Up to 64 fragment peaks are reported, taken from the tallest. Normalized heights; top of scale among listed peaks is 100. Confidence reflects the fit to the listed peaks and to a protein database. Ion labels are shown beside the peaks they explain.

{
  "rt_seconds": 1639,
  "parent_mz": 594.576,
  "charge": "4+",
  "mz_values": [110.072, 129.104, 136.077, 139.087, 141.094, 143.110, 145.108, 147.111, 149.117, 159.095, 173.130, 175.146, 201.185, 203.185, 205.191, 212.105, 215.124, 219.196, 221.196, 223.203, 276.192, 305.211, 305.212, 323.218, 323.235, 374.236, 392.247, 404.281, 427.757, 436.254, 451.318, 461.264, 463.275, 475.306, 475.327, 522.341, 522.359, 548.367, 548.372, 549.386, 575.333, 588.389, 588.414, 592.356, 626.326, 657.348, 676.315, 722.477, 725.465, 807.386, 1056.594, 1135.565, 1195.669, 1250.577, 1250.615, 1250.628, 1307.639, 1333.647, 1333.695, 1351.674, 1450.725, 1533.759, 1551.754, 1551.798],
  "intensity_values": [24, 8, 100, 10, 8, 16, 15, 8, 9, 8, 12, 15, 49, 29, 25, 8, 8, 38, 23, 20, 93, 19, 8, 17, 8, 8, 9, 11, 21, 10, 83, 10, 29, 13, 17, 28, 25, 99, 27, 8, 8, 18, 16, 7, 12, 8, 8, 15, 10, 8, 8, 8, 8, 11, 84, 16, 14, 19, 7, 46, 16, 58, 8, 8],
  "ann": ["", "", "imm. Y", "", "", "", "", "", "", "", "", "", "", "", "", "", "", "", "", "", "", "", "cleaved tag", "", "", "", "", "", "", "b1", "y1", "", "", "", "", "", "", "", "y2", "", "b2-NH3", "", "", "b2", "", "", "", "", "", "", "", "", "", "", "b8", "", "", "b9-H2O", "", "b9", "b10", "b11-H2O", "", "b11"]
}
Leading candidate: (itraq8)-MRPPEGYDTVTLYPK(itraq8) 99%
PTMs: an iTRAQ 8-plex tag on the N-terminus and an iTRAQ 8-plex tag on K15; Elemental formula: C94[13C]14H171N25[15N]2O30S; Intensity explained: 34%; Bonds covered: 8 of 14; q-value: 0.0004; Source protein: PDZ and LIM domain protein 3 (PDLIM3, A0ABI7X2V7); Residues: 349-363

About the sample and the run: The sample originates from Felis catus. Sample details: time: 7 days post-infection. Protein digestion was performed with trypsin. Acquisition was done on TripleTOF 5600.